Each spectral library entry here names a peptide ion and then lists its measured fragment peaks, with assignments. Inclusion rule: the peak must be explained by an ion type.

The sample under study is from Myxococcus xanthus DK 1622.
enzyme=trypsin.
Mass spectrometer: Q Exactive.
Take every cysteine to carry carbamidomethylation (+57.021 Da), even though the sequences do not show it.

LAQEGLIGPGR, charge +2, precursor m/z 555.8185
> 84.045,17 imm. E-H2O
> 86.097,100 imm. L/I
> 101.072,45 imm. Q
> 157.134,19 a2
> 175.119,14 y1
> 185.129,15 b2
> 200.104,8 AQ internal
> 258.108,7 QE internal
> 313.185,8 b3
> 329.191,6 y3
> 386.214,38 y4
> 454.752,13 y9-H2O++
> 499.301,23 y5
> 669.405,27 y7
> 798.449,24 y8
> 926.516,16 y9
How sure: high

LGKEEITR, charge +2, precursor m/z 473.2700
> 84.045,4 imm. E-H2O
> 84.082,47 imm. K-NH3
> 86.097,100 imm. L/I
> 102.056,4 imm. E
> 112.088,4 imm. R-NH3
> 143.118,8 a2
> 158.093,5 y1-NH3
> 171.112,8 b2
> 175.119,25 y1
> 186.124,58 GK internal
> 259.140,7 y2-NH3
> 276.167,10 y2
> 299.209,5 b3
> 315.168,5 y5-H2O++
> 379.706,19 y6-NH3++
> 388.220,42 y6++
> 389.251,18 y3
> 407.725,8 y7-H2O++
> 416.730,74 y7++
> 428.252,8 b4
> 464.271,5 precursor-H2O++
> 500.281,4 y4-H2O
> 518.294,42 y4
> 629.328,9 y5-H2O
> 647.336,100 y5
> 775.429,12 y6
> 832.452,35 y7
How sure: high